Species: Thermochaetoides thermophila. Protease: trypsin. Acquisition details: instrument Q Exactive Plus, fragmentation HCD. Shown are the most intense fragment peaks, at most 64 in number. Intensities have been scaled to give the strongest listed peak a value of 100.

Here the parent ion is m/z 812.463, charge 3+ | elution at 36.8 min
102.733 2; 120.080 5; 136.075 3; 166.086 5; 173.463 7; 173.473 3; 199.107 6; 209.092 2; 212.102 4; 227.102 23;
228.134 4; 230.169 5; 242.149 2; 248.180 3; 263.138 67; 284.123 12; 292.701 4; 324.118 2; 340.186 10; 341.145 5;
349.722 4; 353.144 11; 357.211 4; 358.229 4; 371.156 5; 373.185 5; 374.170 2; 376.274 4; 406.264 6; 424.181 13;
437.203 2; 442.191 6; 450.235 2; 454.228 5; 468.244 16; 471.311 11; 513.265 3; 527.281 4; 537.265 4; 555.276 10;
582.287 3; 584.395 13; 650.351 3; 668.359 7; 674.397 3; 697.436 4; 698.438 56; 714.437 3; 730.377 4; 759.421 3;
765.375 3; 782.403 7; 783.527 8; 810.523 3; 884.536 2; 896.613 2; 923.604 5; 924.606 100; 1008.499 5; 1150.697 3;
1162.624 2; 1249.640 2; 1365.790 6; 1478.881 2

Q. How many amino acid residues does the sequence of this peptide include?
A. It has 20 residues.

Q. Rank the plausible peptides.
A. [+229.1629]-QIINILPEGSAILNPELQPF, probability 99%

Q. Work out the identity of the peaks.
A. 120.08 imm. F, 166.09 y1, 199.11 internal PE-CO, 209.09 internal PE-H2O, 212.10 internal NP, 227.10 internal PE, 228.13 internal IN, 230.17 cleaved tag, 242.15 internal LQ, 263.14 y2, 284.12 internal PEG, 340.19 internal LPE, 341.15 internal NPE, 358.23 b1, 371.16 internal PEGS, 373.19 y3-H2O, 374.17 y3-NH3, 442.19 internal PEGSA, 454.23 internal LNPE, 468.24 internal PELQ, 471.31 b2, 555.28 internal PEGSAI, 584.40 b3, 698.44 b4, 730.38 y6, 896.61 a6, 924.61 b6, 1150.70 b8, 1365.79 b11, 1478.88 b12

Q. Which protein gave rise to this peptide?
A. Nucleoporin POM152 (POM152, G0SB44, Chaetomium thermophilum), residues 189 to 208.

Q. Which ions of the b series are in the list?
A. b1, b2, b3, b4, b6, b8, b11 and b12.

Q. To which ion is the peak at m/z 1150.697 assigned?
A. The annotation at m/z 1150.697 is b8, which stands for the first 8 residues (QIINILPE), charge 1+.